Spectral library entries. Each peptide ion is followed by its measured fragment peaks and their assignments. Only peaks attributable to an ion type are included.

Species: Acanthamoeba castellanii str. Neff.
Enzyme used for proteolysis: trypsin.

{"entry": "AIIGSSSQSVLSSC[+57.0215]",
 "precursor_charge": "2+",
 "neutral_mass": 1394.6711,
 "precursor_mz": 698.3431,
 "peak_mz": [133.043,157.134,179.049,185.129,248.070,266.081,298.213,335.102,353.113,355.234,466.197,511.289,726.373,744.390,813.413,831.422,912.477,930.494],
 "RelativeIntensity": [11,17,100,19,10,74,3,9,27,3,11,4,3,4,12,8,14,9],
 "annotation": ["imm(C(cam))","a(2)","y(1)","b(2)","y(2)-H2O","y(2)","b(3)","y(3)-H2O","y(3)","b(4)","y(4)","b(6)-H2O","b(8)-H2O","b(8)","b(9)-H2O","b(9)","b(10)-H2O","b(10)"]}
Certainty: 99%

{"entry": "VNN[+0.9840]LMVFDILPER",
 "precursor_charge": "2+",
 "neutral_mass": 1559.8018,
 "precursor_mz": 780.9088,
 "peak_mz": [120.082,175.119,197.093,201.125,214.119,229.119,230.078,231.117,312.121,329.146,343.162,360.160,384.188,401.215,414.236,425.203,442.230,474.204,497.275,514.297,556.244,573.270,627.387,742.413,889.478,988.549,1119.590,1232.668,1347.697],
 "RelativeIntensity": [7,15,2,3,11,5,8,2,2,56,19,6,11,38,9,6,10,13,9,19,6,9,31,25,100,93,89,13,18],
 "annotation": ["imm(F)","y(1)","b(2)-NH3","internal N[+0.9840]L-CO","b(2)","internal N[+0.9840]L","internal NN[+0.9840]","internal MV","b(3)-NH3","b(3)","internal NN[+0.9840]L","internal N[+0.9840]LM","y(3)-NH3","y(3)","a(4)","b(4)-NH3","b(4)","internal NN[+0.9840]LM","y(4)-NH3","y(4)","b(5)-NH3","b(5)","y(5)","y(6)","y(7)","y(8)","y(9)","y(10)","y(11)"]}
Certainty: 99%